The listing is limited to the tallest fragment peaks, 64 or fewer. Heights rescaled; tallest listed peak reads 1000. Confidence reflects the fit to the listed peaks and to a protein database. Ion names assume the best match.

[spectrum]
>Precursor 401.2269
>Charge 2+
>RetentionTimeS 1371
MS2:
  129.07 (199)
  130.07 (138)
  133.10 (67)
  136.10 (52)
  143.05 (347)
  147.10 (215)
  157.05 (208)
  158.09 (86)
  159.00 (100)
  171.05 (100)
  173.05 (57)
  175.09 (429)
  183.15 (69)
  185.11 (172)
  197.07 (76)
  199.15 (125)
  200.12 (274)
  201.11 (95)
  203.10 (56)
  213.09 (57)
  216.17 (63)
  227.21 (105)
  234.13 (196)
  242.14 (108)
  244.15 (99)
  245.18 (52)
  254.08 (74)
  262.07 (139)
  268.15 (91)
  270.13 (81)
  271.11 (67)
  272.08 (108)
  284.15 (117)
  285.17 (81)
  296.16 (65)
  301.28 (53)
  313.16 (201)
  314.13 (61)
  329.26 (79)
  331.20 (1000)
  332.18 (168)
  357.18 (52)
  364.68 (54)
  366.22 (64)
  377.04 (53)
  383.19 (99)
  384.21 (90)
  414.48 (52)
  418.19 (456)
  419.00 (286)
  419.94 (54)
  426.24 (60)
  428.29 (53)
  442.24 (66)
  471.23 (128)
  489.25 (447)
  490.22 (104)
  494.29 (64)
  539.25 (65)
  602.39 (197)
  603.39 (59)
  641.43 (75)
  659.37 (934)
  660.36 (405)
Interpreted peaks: 331.20 (y3), 418.19 (y4), 200.12 (b2), 147.10 (y1), 313.16 (y3-H2O), 129.07 (y1-H2O), 602.39 (y6), 471.23 (b5), 244.15 (y2), 254.08 (b3-NH3), 183.15 (b2-NH3), 366.22 (b4-H2O), 603.39 (y6 iso1)
Proposed sequence: QAALSSPK (0.98)
Modified residues: none
Theoretical neutral mass: 800.4392 Da
Bonds covered: 5 of 7
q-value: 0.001
Protein's organism: Mus musculus
Precursor neutral mass: 800.439 Da
Residues the ladder does not order: Q1-A2, A3-L4

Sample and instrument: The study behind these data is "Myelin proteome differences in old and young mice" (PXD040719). The sample derives from Mus musculus. Sample details: strain: C57BL/6J; material: sciatic nerve myelin fraction (pooled nerves); extract: myelin isolated by sucrose gradient ultracentrifugation. Peptides were produced with trypsin as the protease. Peptides were fragmented with HCD and the spectra were recorded on Orbitrap Fusion Lumos. Fragment masses are of low resolution, good to about 0.5 m/z.